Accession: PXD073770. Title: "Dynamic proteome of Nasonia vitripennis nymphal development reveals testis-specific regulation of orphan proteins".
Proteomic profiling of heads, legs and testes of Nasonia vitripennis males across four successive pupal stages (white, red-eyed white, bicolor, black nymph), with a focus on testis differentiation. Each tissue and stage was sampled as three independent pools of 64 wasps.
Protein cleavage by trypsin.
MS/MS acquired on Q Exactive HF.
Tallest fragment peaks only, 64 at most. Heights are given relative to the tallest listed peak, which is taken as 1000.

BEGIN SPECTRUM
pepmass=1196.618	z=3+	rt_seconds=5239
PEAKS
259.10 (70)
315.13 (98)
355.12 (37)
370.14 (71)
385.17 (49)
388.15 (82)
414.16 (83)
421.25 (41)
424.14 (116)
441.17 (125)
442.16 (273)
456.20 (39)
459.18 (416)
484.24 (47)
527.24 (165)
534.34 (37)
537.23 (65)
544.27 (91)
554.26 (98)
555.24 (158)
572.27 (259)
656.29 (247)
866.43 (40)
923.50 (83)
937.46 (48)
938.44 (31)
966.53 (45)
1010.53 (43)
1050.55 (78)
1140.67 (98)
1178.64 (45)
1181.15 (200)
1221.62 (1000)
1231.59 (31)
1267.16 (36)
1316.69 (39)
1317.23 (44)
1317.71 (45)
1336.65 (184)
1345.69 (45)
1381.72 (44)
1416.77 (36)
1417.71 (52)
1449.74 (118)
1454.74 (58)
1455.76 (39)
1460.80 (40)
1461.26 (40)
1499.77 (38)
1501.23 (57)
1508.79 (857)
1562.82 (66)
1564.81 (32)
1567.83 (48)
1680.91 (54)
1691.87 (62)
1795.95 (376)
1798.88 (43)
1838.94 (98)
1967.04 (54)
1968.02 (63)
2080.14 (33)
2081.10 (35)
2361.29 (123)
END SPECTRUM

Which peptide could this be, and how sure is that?
- SGNEAIPSAEVGDPLALKFEILDPNSPYEIFVR, high, 99%

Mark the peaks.
mz,ion
1221.62,y10
1508.79,y27²⁺
459.18,b5
442.16,b5-NH3
572.27,b6
1181.15,y20²⁺
1336.65,y11
555.24,b6-NH3
441.17,b5-H2O
2361.29,y20
1449.74,y12
315.13,internal NEA
1838.94,y15
554.26,b6-H2O
544.27,a6
414.16,internal DPNS
923.50,y7
388.15,b4
370.14,b4-H2O
259.10,b3
1562.82,y13
1691.87,y14
1967.04,y16
385.17,internal PSAE
484.24,internal PSAEV
1381.72,b27²⁺
1010.53,y8
421.25,y3
1316.69,y23²⁺
1499.77,y27-H2O²⁺
534.34,y4
1267.16,y22²⁺
1416.77,y25²⁺
2080.14,y17

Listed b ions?
b3, b4, b5, b6 and b27.

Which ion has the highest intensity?
m/z 1221.62 is labelled y10, which refers to the last 10 residues (PNSPYEIFVR), charge 1+.

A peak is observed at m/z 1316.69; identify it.
The ion y23²⁺ accounts for m/z 1316.69: the last 23 residues (VGDPLALKFEILDPNSPYEIFVR), charge 2+.